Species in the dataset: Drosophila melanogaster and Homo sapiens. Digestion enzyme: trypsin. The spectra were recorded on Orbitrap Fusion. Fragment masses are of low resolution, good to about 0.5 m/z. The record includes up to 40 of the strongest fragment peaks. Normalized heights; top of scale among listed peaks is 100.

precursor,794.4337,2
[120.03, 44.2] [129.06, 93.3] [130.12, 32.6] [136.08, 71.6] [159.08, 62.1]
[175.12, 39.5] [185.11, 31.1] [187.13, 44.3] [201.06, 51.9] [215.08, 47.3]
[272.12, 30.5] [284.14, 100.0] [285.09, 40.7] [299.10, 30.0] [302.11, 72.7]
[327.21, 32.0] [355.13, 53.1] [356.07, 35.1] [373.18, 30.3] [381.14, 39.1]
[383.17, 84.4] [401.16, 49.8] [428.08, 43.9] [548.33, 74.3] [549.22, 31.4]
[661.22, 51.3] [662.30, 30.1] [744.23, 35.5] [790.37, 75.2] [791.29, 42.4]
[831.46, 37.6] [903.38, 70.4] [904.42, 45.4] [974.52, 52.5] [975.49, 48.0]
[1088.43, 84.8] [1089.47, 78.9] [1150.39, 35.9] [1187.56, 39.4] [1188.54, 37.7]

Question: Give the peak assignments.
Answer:
548.33	y6
661.22	y7
790.37	y8
903.38	y9
974.52	y10
1088.43	y11
1187.56	y12
215.08	b2
302.11	b3
401.16	b4
129.06	y1-H2O
299.10	y3-H2O
284.14	b3-H2O
383.17	b4-H2O
187.13	a2
373.18	a4
549.22	y6 iso1
791.29	y8 iso1
904.42	y9 iso1

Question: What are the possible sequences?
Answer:
1. VDSVVNAIEIGSSGIK (almost certain, 99%)

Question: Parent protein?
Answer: DNA methyltransferase 1-associated protein 1 (DMAP1, Q7K3D8, Drosophila melanogaster), residues 306 to 321.

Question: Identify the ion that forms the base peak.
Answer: The peak at m/z 284.14 comes from b3-H2O, that is, the first 3 residues (VDS), charge 1+ after loss of water.

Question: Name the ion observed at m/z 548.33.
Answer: Identity of m/z 548.33: y6 - the last 6 residues (GSSGIK), charge 1+.